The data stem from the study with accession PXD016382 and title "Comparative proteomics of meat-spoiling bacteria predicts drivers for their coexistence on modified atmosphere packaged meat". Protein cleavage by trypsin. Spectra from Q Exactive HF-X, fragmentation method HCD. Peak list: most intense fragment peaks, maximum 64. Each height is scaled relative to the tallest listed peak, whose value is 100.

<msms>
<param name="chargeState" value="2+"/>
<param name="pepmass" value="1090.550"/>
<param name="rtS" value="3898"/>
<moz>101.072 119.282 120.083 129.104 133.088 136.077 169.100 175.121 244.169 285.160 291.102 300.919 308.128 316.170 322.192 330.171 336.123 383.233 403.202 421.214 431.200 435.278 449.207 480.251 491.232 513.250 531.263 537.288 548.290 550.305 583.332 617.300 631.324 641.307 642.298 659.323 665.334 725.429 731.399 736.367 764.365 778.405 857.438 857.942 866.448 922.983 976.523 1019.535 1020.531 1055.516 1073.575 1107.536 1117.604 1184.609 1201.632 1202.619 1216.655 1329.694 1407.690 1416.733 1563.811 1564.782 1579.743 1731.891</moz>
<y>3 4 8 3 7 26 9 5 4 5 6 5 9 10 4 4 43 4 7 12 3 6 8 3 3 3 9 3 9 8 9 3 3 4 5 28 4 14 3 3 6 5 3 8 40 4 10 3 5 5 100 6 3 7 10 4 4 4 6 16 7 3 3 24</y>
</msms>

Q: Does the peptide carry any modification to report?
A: The answer is yes: deamidation on N1.

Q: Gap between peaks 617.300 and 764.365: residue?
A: Peak-to-peak difference 147.065; matches phenylalanine (F), residue mass 147.068.

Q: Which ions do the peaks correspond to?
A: 101.072 is immonium Q, 120.083 is immonium F, 136.077 is immonium Y, 169.100 is int(PA), 175.121 is y1, 308.128 is a3, 316.170 is int(PAF), 322.192 is y2, 330.171 is int(TLD), 336.123 is b3, 403.202 is int(PAFS), 421.214 is a4, 431.200 is b4-H2O, 435.278 is y3, 449.207 is b4, 491.232 is int(FSQQ), 531.263 is int(PAFSQ), 537.288 is y9^2, 550.305 is y4, 617.300 is b6, 659.323 is int(PAFSQQ), 665.334 is y5, 764.365 is b7, 857.438 is y15-H2O^2, 857.942 is y15-NH3^2, 866.448 is y15^2, 922.983 is y16^2, 976.523 is y8, 1073.575 is y9, 1107.536 is b10, 1184.609 is y10-NH3, 1201.632 is y10, 1329.694 is y11, 1416.733 is y12, 1563.811 is y13, 1731.891 is y15

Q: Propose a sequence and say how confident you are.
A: N(deam)GYIPAFSQQPPTLDDIFR
Confidence: high, 98%

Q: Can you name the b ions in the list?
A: b3, b4, b6, b7 and b10.

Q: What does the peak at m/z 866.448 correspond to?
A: m/z 866.448 represents y15^2, namely the last 15 residues (PAFSQQPPTLDDIFR), charge 2+.

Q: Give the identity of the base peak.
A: The peak at m/z 1073.575 is y9: the last 9 residues (PPTLDDIFR), charge 1+.